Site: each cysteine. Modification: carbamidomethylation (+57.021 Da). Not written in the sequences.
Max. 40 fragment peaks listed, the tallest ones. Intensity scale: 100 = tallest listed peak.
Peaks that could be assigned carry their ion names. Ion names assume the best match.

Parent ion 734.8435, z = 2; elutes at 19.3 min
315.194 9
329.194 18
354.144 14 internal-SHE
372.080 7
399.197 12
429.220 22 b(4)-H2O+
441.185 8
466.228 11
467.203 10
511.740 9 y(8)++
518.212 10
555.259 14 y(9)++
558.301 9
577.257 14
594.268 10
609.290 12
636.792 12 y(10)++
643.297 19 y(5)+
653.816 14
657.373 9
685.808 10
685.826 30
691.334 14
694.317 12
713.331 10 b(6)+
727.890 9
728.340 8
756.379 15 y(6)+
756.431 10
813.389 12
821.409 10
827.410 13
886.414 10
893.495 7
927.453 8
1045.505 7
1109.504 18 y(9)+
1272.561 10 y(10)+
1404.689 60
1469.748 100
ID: VPYSHELYAM[+15.9949]SR
ID confidence: fairly high
PTMs: oxidation on M10; Molecular formula: C65H97N17O20S; Theoretical neutral mass: 1467.6816 Da; Precursor error: -6.3 ppm; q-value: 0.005; Protein match: Putative NADH:ubiquinone oxidoreductase 12.5 kDa subunit (CHLRE_07g333900v5, Q6V504); Species: Chlamydomonas reinhardtii; Observed mass: 1467.672 Da; Order not fixed by the main ion series: V1-P2, H5-E6, Y8-R12
Looks chimeric with: LDYGQHVVAGTPGR, 2+, precursor 735.38. Ions: y(3)+ (329.194); y(6)+ (558.301); y(7)+ (657.373); b(7)+ (813.389); y(9)+ (893.495)

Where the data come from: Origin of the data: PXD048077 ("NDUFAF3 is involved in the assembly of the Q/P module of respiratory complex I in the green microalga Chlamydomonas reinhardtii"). The specimen is from Chlamydomonas reinhardtii. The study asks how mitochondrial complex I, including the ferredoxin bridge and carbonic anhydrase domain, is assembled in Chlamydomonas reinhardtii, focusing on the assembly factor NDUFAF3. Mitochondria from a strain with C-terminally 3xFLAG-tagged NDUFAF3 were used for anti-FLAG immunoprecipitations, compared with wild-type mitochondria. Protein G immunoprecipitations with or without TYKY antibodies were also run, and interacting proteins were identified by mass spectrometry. Experimental condition: material: purified mitochondria; extract: immunoprecipitation eluate. Protease: trypsin. Run on Q Exactive.